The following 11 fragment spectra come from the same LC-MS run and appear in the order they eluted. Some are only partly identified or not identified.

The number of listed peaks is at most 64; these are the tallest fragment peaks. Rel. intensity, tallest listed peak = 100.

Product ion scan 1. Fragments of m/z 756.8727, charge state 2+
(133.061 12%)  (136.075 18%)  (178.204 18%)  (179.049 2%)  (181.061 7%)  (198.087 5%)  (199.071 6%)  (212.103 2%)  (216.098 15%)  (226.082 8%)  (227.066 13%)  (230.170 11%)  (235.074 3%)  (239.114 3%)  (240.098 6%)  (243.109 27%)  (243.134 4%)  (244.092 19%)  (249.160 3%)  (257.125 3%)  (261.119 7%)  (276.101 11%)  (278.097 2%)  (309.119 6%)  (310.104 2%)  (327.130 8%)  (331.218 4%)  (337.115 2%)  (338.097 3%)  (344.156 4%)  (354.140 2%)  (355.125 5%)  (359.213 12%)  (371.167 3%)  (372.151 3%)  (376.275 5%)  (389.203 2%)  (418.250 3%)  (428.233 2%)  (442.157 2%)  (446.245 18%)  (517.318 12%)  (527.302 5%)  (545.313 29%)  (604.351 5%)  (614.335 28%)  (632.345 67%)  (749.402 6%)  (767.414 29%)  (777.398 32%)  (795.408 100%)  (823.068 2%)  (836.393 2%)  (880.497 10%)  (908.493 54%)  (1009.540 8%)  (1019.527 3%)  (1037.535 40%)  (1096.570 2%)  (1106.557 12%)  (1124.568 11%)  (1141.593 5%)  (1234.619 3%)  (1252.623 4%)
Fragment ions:
- 133.061: y1 +N
- 261.119: y2 +Q
- 359.213: b1 +[TMT6plex]-E
- 446.245: b2 +S
- 545.313: b3 +V
- 632.345: b4 +S
- 795.408: b5 +Y
- 908.493: b6 +L
- 1037.535: b7 +E
- 1124.568: b8 +S
- 1252.623: b9 +Q
- 243.109: y2-H2O
- 244.092: y2-NH3
- 371.167: y3-H2O
- 372.151: y3-NH3
- 428.233: b2-H2O
- 527.302: b3-H2O
- 614.335: b4-H2O
- 777.398: b5-H2O
- 1019.527: b7-H2O
- 1106.557: b8-H2O
- 1234.619: b9-H2O
- 331.218: a1
- 418.250: a2
- 517.318: a3
- 604.351: a4
- 767.414: a5
- 880.497: a6
- 1009.540: a7
- 1096.570: a8
- 198.087: internal SQ-H2O
- 216.098: internal SQ
- 243.134: internal LE
- 257.125: internal QQ
- 344.156: internal SQQ
- 136.075: imm Y
- 230.170: cleaved tag
Peptide: [TMT6plex]-ESVSYLESQQN 99%
Elemental formula: C61[13C]4H102N15[15N]O25
Taxon: Mus musculus

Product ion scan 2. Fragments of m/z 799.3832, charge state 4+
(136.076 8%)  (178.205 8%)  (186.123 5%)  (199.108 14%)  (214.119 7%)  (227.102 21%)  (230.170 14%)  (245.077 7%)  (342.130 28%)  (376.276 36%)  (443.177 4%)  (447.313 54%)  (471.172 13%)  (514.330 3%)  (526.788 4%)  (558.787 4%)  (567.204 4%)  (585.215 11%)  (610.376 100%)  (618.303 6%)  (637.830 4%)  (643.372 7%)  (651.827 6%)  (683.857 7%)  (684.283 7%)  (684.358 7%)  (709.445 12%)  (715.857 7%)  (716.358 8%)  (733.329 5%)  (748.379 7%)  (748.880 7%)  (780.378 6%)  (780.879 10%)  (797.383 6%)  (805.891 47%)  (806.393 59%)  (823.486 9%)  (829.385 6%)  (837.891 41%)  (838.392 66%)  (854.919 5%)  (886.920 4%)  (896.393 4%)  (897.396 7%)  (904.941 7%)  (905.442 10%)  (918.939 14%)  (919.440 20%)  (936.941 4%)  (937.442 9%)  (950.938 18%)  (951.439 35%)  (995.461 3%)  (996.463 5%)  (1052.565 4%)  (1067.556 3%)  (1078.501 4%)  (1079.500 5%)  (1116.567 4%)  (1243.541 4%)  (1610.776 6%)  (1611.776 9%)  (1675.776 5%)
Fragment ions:
- 376.276: y1 +K[TMT6plex]
- 447.313: y2 +A
- 610.376: y3 +Y
- 709.445: y4 +V
- 823.486: y5 +N
- 1067.556: y7 +DE
- 514.330: b2 +[TMT6plex]-QR
- 643.372: b3 +E
- 1116.567: b7
- 558.787: b7++
- 651.827: b8++ +W
- 715.857: b9++ +Q
- 780.378: b10++ +E
- 837.891: b11++ +D
- 950.938: b13++ +PE
- 937.442: y14-H2O++
- 1052.565: b7-CH4SO
- 1610.776: b11-CH4SO
- 829.385: b11-NH3++
- 342.130: internal EDP
- 471.172: internal EDPE
- 585.215: internal PEDEN
- 684.283: internal PEDENV
- 136.076: imm Y
- 230.170: cleaved tag
- 716.358: b9++ M+1
- 780.879: b10++ M+1
- 838.392: b11++ M+1
- 951.439: b13++ M+1
- 1611.776: b11-CH4SO M+1
Peptide: [TMT6plex]-QREPTM[Oxidation]QWQEDPEPEDENVYAK[TMT6plex] isolated at M+1 90%
Elemental formula: C132[13C]8H211N33[15N]2O48S
Taxon: Mus musculus

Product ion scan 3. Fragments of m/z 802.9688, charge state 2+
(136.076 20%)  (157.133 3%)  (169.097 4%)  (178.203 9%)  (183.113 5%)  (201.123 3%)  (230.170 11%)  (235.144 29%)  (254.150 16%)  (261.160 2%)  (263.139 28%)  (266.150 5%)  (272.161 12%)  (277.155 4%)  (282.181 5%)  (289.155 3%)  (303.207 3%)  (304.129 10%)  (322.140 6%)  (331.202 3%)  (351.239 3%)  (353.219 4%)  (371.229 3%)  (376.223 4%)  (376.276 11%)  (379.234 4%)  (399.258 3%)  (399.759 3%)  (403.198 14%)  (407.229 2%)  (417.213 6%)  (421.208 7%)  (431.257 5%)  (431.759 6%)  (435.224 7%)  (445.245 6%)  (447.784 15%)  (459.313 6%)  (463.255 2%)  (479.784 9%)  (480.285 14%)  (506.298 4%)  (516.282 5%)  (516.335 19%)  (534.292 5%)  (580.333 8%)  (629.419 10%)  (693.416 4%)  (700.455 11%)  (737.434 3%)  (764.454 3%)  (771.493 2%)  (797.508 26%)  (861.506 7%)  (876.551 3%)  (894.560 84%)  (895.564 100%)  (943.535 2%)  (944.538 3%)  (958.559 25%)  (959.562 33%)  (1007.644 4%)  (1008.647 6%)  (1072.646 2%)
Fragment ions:
- 376.276: y1 +K[TMT6plex]
- 580.333: y3 +GM[Oxidation]
- 693.416: y4 +L
- 764.454: y5 +A
- 861.506: y6 +P
- 431.257: y6++
- 958.559: y7 +P
- 479.784: y7++
- 263.139: b2 +YV
- 376.223: b3 +I
- 463.255: b4 +S
- 534.292: b5 +A
- 459.313: y2-CH4SO
- 516.335: y3-CH4SO
- 629.419: y4-CH4SO
- 700.455: y5-CH4SO
- 797.508: y6-CH4SO
- 399.258: y6-CH4SO++
- 894.560: y7-CH4SO
- 447.784: y7-CH4SO++
- 1007.644: y8-CH4SO
- 445.245: b4-H2O
- 516.282: b5-H2O
- 235.144: a2
- 506.298: a5
- 254.150: internal ISA-H2O
- 266.150: internal PPA
- 272.161: internal ISA
- 282.181: internal AIP
- 371.229: internal VISA
- 379.234: internal AIPP
- 136.076: imm Y
- 230.170: cleaved tag
Peptide: YVISAIPPALGM[Oxidation]K[TMT6plex] 99%
Elemental formula: C72[13C]4H126N15[15N]O19S
Taxon: Mus musculus

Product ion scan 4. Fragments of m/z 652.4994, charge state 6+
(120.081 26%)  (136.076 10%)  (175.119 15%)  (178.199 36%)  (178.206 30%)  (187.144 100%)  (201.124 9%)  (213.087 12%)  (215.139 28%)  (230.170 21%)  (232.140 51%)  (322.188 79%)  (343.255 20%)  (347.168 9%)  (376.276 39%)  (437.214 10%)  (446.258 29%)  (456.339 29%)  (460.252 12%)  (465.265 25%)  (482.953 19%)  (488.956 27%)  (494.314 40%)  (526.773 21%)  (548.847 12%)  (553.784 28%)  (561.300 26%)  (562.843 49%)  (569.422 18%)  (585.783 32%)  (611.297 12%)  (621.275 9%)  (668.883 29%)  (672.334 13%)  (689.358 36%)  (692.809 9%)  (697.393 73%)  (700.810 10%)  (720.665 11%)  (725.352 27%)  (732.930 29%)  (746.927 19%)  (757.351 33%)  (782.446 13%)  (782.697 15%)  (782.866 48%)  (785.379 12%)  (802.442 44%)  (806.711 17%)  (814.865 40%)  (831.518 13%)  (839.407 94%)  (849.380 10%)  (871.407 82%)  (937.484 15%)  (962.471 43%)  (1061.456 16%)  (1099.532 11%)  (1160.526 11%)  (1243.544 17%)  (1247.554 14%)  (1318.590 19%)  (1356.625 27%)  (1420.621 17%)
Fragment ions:
- 175.119: y1 +R
- 232.140: y2 +G
- 347.168: y3 +D
- 460.252: y4 +L
- 561.300: y5 +T
- 689.358: y6 +Q
- 802.442: y7 +I
- 962.471: y8 +C[Carbamidomethyl]
- 1099.532: y9 +H
- 720.665: y18+++
- 782.697: y20+++ +SV
- 839.407: y22+++ +VA
- 343.255: b1 +[TMT6plex]-L
- 456.339: b2 +L
- 569.422: b3 +L
- 831.518: b5 +FD
- 494.314: b6++ +R
- 562.843: b7++ +H
- 668.883: b9++ +PD
- 446.258: b9+++
- 697.393: b10++ +G
- 465.265: b10+++
- 746.927: b11++ +V
- 782.446: b12++ +A
- 937.484: b23+++
- 672.334: y6-NH3
- 187.144: internal TL-CO
- 213.087: internal PD
- 215.139: internal TL
- 120.081: imm F
- 230.170: cleaved tag
Peptide: [TMT6plex]-LLLFDRHPDGVASVSFREPEEADHC[Carbamidomethyl]IQTLDGR isolated at M+1 99%
Elemental formula: C167[13C]4H267N48[15N]O54S
Taxon: Mus musculus

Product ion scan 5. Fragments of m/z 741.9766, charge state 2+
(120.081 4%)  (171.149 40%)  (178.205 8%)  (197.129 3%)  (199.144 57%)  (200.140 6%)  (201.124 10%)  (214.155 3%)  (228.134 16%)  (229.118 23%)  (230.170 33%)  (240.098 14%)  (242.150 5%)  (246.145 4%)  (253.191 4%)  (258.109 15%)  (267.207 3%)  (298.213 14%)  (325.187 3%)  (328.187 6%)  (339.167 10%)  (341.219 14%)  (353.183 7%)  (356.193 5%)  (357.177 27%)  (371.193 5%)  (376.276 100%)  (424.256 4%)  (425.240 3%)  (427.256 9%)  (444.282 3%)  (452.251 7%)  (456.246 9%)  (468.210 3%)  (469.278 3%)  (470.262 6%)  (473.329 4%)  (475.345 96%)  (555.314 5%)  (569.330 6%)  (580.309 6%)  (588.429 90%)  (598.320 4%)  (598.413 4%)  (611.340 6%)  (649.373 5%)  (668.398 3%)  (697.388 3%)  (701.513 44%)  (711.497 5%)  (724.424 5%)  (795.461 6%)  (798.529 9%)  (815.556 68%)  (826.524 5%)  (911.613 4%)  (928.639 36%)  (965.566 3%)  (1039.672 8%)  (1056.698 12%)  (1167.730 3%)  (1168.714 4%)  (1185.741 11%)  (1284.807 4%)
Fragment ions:
- 376.276: y1 +K[TMT6plex]
- 475.345: y2 +V
- 588.429: y3 +L
- 701.513: y4 +L
- 815.556: y5 +N
- 928.639: y6 +L
- 1056.698: y7 +Q
- 1185.741: y8 +E
- 1284.807: y9 +V
- 199.144: b2 +VV
- 298.213: b3 +V
- 427.256: b4 +E
- 555.314: b5 +Q
- 668.398: b6 +L
- 798.529: y5-NH3
- 911.613: y6-NH3
- 1039.672: y7-NH3
- 1167.730: y8-H2O
- 1168.714: y8-NH3
- 171.149: a2
- 200.140: internal LN-CO
- 201.124: internal VE-CO
- 214.155: internal QL-CO
- 228.134: internal LN
- 229.118: internal VE
- 240.098: internal EQ-H2O
- 242.150: internal QL
- 258.109: internal EQ
- 328.187: internal VVE
- 339.167: internal VEQ-H2O
- 341.219: internal LNL
- 353.183: internal EQL-H2O
- 356.193: internal QLN
- 357.177: internal VEQ
- 371.193: internal EQL
- 456.246: internal VVEQ
- 469.278: internal QLNL
- 470.262: internal VEQL
- 230.170: cleaved tag
Peptide: VVVEQLNLLVK[TMT6plex] 99%
Elemental formula: C66[13C]4H124N15[15N]O18
Taxon: Mus musculus

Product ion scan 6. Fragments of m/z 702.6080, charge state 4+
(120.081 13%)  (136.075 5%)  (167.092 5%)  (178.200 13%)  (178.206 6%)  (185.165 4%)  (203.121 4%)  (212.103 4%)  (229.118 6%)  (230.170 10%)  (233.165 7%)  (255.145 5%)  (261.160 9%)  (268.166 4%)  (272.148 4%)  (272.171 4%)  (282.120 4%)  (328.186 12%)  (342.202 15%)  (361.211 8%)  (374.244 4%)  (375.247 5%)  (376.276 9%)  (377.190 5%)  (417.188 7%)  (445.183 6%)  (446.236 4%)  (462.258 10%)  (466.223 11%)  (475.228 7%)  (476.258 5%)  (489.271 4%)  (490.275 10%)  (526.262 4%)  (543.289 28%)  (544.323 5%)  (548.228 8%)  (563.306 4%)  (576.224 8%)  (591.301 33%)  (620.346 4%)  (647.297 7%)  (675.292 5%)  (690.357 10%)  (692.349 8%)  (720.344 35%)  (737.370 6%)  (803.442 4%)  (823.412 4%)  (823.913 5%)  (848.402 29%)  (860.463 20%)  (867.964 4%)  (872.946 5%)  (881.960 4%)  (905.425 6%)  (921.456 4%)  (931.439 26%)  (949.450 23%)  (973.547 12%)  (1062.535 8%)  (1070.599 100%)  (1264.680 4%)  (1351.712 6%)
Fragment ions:
- 272.171: y2 +PR
- 446.236: y4 +SS
- 543.289: y5 +P
- 272.148: y5++
- 690.357: y6 +F
- 803.442: y7 +L
- 860.463: y8 +G
- 973.547: y9 +L
- 1070.599: y10 +P
- 1264.680: y12 +GH
- 1351.712: y13 +S
- 823.412: y15++ +MY
- 872.946: y16++ +V
- 361.211: b1 +[TMT6plex]-M
- 462.258: b2 +T
- 591.301: b3 +E
- 720.344: b4 +E
- 848.402: b5 +Q
- 949.450: b6 +T
- 1062.535: b7 +L
- 255.145: y2-NH3
- 526.262: y5-NH3
- 931.439: b6-H2O
- 563.306: a3
- 692.349: a4
- 921.456: a6
- 233.165: internal LF-CO
- 261.160: internal LF
- 268.166: internal PLG
- 282.120: internal SGH
- 445.183: internal YSGH
- 120.081: imm F
- 136.075: imm Y
- 230.170: cleaved tag
- 823.913: y15++ M+1
Peptide: [TMT6plex]-MTEEQTLVMYSGHPLGLFPSSPR isolated at M+1 99%
Elemental formula: C122[13C]4H197N30[15N]O37S2
Taxon: Mus musculus

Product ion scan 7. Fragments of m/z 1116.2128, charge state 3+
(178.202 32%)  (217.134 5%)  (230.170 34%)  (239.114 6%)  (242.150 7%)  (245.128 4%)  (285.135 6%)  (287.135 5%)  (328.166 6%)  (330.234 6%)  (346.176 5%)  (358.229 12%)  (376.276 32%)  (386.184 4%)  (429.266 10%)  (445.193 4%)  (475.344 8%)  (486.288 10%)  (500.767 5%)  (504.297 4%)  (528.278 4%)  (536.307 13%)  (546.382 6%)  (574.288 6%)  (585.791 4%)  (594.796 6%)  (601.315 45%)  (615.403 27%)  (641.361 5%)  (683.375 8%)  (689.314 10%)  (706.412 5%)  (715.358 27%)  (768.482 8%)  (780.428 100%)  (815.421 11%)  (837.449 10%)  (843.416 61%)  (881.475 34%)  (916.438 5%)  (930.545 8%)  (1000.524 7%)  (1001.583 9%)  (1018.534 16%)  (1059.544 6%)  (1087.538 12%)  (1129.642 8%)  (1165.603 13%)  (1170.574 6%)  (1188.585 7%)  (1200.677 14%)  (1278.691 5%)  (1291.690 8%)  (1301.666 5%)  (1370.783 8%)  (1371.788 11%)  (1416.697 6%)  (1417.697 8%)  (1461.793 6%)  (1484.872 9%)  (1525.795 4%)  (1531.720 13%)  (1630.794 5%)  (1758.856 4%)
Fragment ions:
- 376.276: y1 +K[TMT6plex]
- 536.307: y2 +C[Carbamidomethyl]
- 683.375: y3 +F
- 780.428: y4 +P
- 881.475: y5 +T
- 1018.534: y6 +H
- 1165.603: y7 +F
- 1278.691: y8 +I
- 358.229: b1 +[TMT6plex]-Q
- 429.266: b2 +A
- 486.288: b3 +G
- 601.315: b4 +N[Deamidated]
- 715.358: b5 +N
- 843.416: b6 +Q
- 1087.538: b8 +PF
- 1188.585: b9 +T
- 1301.666: b10 +L
- 1416.697: b11 +D
- 1531.720: b12 +D
- 1630.794: b13 +V
- 1758.856: b14 +Q
- 1000.524: y6-H2O
- 500.767: y6-H2O++
- 1170.574: b9-H2O
- 330.234: a1
- 815.421: a6
- 1059.544: a8
- 217.134: internal PF-CO
- 239.114: internal HT
- 245.128: internal PF
- 285.135: internal FH
- 328.166: internal PFT-H2O
- 346.176: internal PFT
- 386.184: internal FHT
- 445.193: internal TLDD
- 574.288: internal PFTLD
- 689.314: internal PFTLDD
- 230.170: cleaved tag
- 1417.697: b11 M+1
Peptide: [TMT6plex]-QAGN[Deamidated]NQPFTLDDVQYM[Oxidation]IFHTPFC[Carbamidomethyl]K[TMT6plex] 98%
Elemental formula: C145[13C]8H226N34[15N]2O44S2
Taxon: Mus musculus

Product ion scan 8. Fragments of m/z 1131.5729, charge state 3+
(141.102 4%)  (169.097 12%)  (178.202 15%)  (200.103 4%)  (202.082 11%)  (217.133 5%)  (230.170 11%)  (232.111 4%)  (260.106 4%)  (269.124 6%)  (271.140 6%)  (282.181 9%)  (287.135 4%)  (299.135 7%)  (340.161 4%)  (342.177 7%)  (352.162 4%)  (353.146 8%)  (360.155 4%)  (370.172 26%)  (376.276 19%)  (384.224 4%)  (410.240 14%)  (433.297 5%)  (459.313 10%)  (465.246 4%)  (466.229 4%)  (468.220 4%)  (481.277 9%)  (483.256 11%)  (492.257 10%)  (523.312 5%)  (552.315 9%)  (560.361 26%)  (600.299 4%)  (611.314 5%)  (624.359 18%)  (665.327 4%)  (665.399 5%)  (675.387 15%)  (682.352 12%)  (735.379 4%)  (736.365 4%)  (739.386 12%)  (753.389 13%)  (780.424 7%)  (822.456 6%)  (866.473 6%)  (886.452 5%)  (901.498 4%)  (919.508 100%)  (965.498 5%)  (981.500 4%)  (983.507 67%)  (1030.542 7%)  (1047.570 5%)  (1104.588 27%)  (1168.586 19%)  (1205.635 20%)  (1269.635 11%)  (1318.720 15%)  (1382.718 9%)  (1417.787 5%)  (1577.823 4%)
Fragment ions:
- 376.276: y1 +K[TMT6plex]
- 523.312: y2 +M[Oxidation]
- 624.359: y3 +T
- 739.386: y4 +D
- 886.452: y5 +F
- 983.507: y6 +P
- 492.257: y6++
- 1168.586: y8 +GQ
- 1269.635: y9 +T
- 1382.718: y10 +L
- 202.082: b2 +SN
- 299.135: b3 +P
- 370.172: b4 +A
- 483.256: b5 +I
- 611.314: b6 +Q
- 682.352: b7 +A
- 753.389: b8 +A
- 866.473: b9 +I
- 981.500: b10 +D
- 459.313: y2-CH4SO
- 560.361: y3-CH4SO
- 675.387: y4-CH4SO
- 822.456: y5-CH4SO
- 919.508: y6-CH4SO
- 965.498: y6-H2O
- 1047.570: y7-CH4SO
- 1104.588: y8-CH4SO
- 1205.635: y9-CH4SO
- 1318.720: y10-CH4SO
- 1417.787: y11-CH4SO
- 1577.823: y12-CH4SO
- 352.162: b4-H2O
- 353.146: b4-NH3
- 465.246: b5-H2O
- 466.229: b5-NH3
- 665.327: b7-NH3
- 735.379: b8-H2O
- 736.365: b8-NH3
- 271.140: a3
- 342.177: a4
- 141.102: internal PA-CO
- 169.097: internal PA
- 200.103: internal QA
- 232.111: internal C[Carbamidomethyl]V-CO
- 260.106: internal C[Carbamidomethyl]V
- 269.124: internal TGQ-H2O
- 282.181: internal PAI
- 287.135: internal TGQ
- 360.155: internal PFD
- 384.224: internal AIQA
- 410.240: internal PAIQ
- 481.277: internal PAIQA
- 552.315: internal PAIQAA
- 230.170: cleaved tag
Peptide: SNPAIQAAIDLTAGAAGGTAC[Carbamidomethyl]VLTGQPFDTM[Oxidation]K[TMT6plex] 99%
Elemental formula: C142[13C]4H239N38[15N]O49S2
Taxon: Mus musculus

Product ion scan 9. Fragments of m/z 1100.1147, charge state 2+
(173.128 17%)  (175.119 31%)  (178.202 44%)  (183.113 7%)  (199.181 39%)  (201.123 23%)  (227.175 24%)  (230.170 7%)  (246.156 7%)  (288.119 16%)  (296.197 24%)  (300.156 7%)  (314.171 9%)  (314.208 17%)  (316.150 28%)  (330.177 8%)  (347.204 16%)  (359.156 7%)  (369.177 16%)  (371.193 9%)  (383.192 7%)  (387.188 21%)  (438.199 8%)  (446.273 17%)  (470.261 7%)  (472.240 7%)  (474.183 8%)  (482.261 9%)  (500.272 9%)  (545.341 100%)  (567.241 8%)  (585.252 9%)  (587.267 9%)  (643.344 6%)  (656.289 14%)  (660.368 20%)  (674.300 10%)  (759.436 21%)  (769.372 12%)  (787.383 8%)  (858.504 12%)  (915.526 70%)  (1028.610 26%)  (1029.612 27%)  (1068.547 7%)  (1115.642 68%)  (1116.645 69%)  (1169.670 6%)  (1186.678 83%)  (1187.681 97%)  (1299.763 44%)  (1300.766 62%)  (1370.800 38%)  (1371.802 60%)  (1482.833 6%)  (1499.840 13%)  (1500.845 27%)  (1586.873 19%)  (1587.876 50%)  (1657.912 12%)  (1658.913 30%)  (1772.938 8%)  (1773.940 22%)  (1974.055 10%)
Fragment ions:
- 175.119: y1 +R
- 246.156: y2 +A
- 347.204: y3 +T
- 446.273: y4 +V
- 545.341: y5 +V
- 660.368: y6 +D
- 759.436: y7 +V
- 858.504: y8 +V
- 915.526: y9 +G
- 1028.610: y10 +L
- 1115.642: y11 +S
- 1186.678: y12 +A
- 1299.763: y13 +L
- 1370.800: y14 +A
- 1499.840: y15 +E
- 1586.873: y16 +S
- 1657.912: y17 +A
- 1772.938: y18 +D
- 227.175: b2 +II
- 314.208: b3 +S
- 330.177: y3-NH3
- 643.344: y6-NH3
- 296.197: b3-H2O
- 199.181: a2
- 173.128: internal IS-CO
- 183.113: internal IS-H2O
- 201.123: internal IS
- 288.119: internal ASE
- 300.156: internal LDA
- 314.171: internal EAL
- 316.150: internal SLD
- 359.156: internal ASEA
- 371.193: internal GVVD
- 387.188: internal SLDA
- 1029.612: y10 M+1
- 1116.645: y11 M+1
- 1187.681: y12 M+1
- 1300.766: y13 M+1
- 1371.802: y14 M+1
Peptide: IISLDASEALASLGVVDVVTAR 99%
Elemental formula: C96H167N25O33
Taxon: Mus musculus

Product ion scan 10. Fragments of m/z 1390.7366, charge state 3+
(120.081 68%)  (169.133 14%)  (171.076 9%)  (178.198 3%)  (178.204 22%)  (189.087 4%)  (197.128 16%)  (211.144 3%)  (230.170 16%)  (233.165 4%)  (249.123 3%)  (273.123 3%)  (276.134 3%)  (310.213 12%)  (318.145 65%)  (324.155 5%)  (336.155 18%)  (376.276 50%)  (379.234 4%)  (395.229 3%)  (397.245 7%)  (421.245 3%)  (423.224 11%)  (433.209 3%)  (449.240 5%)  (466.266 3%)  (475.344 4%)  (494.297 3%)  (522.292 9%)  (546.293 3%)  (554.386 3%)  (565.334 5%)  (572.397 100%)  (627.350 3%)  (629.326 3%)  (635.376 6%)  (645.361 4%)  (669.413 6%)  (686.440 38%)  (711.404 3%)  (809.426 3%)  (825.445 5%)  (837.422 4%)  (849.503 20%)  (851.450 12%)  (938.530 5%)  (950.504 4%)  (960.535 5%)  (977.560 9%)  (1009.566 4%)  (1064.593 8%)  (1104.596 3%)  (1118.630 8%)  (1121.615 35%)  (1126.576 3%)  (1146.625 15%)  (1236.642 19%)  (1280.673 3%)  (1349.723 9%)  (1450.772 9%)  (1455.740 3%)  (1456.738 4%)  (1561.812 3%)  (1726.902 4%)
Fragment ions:
- 376.276: y1 +K[TMT6plex]
- 475.344: y2 +V
- 572.397: y3 +P
- 686.440: y4 +N
- 849.503: y5 +Y
- 977.560: y6 +Q
- 1064.593: y7 +S
- 1121.615: y8 +G
- 1236.642: y9 +D
- 1349.723: y10 +L
- 1450.772: y11 +T
- 189.087: b2 +ST
- 336.155: b3 +F
- 449.240: b4 +L
- 546.293: b5 +P
- 645.361: b6 +V
- 554.386: y3-H2O
- 669.413: y4-NH3
- 960.535: y6-NH3
- 1104.596: y8-NH3
- 1561.812: y12-NH3
- 171.076: b2-H2O
- 318.145: b3-H2O
- 627.350: b6-H2O
- 950.504: b18-H2O++
- 421.245: a4
- 169.133: internal PV-CO
- 197.128: internal PV
- 211.144: internal LP
- 249.123: internal TF
- 276.134: internal FQ
- 310.213: internal LPV
- 324.155: internal PPE
- 397.245: internal PVLS
- 423.224: internal PPEV
- 522.292: internal PPEVV
- 635.376: internal PPEVVL
- 120.081: imm F
- 230.170: cleaved tag
Peptide: STFLPVLSSVQNLAHPPEVVLTDFQTLDGSQYNPVK[TMT6plex] 90%
Elemental formula: C187[13C]4H298N45[15N]O58
Taxon: Mus musculus

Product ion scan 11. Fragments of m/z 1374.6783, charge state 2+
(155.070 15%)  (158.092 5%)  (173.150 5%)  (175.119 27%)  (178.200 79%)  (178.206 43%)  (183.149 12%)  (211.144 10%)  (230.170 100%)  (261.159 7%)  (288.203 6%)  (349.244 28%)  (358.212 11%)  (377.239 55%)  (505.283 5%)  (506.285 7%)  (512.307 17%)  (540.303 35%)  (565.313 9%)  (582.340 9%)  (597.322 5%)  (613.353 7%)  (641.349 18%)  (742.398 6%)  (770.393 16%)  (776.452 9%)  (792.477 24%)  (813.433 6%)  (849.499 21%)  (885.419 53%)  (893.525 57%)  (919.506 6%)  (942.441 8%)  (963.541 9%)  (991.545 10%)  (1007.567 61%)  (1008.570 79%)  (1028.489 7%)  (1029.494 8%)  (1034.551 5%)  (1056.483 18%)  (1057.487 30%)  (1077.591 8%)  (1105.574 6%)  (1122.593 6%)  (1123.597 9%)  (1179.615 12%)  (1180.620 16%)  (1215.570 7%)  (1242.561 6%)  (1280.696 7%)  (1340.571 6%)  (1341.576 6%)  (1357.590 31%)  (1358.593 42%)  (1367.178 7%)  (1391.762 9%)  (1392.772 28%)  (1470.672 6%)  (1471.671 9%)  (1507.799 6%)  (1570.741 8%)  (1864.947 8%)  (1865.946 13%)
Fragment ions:
- 175.119: y1 +R
- 288.203: y2 +I
- 582.340: y4 +FF
- 792.477: y6 +PI
- 893.525: y7 +T
- 1007.567: y8 +N
- 1122.593: y9 +N[Deamidated]
- 1179.615: y10 +G
- 1391.762: y12 +LV
- 377.239: b1 +[TMT6plex]-F
- 540.303: b2 +Y
- 641.349: b3 +T
- 770.393: b4 +E
- 885.419: b5 +D
- 942.441: b6 +G
- 1056.483: b7 +N
- 1242.561: b8 +W
- 1357.590: b9 +D
- 1470.672: b10 +L
- 158.092: y1-NH3
- 565.313: y4-NH3
- 1105.574: y9-NH3
- 1340.571: b9-NH3
- 349.244: a1
- 512.307: a2
- 613.353: a3
- 742.398: a4
- 1028.489: a7
- 183.149: internal PI-CO
- 211.144: internal PI
- 261.159: internal IF
- 358.212: internal PIF
- 505.283: internal PIFF
- 230.170: cleaved tag
- 1029.494: a7 M+1
- 1180.620: y10 M+1
- 1341.576: b9-NH3 M+1
- 1358.593: b9 M+1
- 1471.671: b10 M+1
Peptide: [TMT6plex]-FYTEDGNWDLVGN[Deamidated]NTPIFFIR 70% or [TMT6plex]-FYTEDGNWDLVGNN[Deamidated]TPIFFIR 30%
The fragments leave the site open.

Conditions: Taxon: Mus musculus. Proteins were proteolysed with trypsin. The spectra come from Orbitrap Fusion Lumos, and fragmentation was by HCD.